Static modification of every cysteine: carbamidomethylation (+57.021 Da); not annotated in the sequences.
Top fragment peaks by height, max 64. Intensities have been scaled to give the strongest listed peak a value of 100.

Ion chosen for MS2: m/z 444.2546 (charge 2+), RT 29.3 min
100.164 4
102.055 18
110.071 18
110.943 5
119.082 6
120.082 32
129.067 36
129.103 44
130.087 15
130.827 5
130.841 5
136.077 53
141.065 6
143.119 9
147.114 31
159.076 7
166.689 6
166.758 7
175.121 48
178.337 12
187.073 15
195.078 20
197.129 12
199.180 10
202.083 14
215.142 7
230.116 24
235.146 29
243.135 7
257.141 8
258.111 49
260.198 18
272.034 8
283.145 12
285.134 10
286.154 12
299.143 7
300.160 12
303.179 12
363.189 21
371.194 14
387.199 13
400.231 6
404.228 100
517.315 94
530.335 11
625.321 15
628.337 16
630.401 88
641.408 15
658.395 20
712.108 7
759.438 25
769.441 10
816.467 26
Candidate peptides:
1) AGELITQR	very strong
Modifications: none
Chemical formula: C37H66N12O13
Theoretical neutral mass: 886.4872 Da
Mass error: +8.3 ppm
Bond coverage: 7 of 7
Source protein: Prohibitin 1 (PHB1, P35232)
Residues: 136-143
Organism: Homo sapiens
Specificity: one end was not made by the enzyme
Order not fixed by the main ion series: none
Fragment assignments:
- 404.228: y3+
- 517.315: y4+
- 630.401: y5+
- 258.111: b3+
- 175.121: y1+
- 129.067: b2+
- 816.467: y7+
- 759.438: y6+
- 230.116: a3+
- 102.055: imm E
- 187.073: GE internal
- 371.194: b4+
- 387.199: y3-NH3+
- 300.160: GEL internal
- 286.154: y2-NH3+
- 197.129: IT-H2O internal
- 303.179: y2+
- 243.135: EL internal
- 215.142: IT internal
- 159.076: GE-CO internal

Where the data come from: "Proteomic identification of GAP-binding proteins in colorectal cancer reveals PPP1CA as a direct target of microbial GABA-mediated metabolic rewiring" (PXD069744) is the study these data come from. Organism: Homo sapiens. The sample: strain: RKO; material: cell lysate; health: colorectal cancer; treatment: vehicle (DMSO). The proteins underwent trypsin digestion. Run on Orbitrap Fusion Lumos, fragmented with HCD.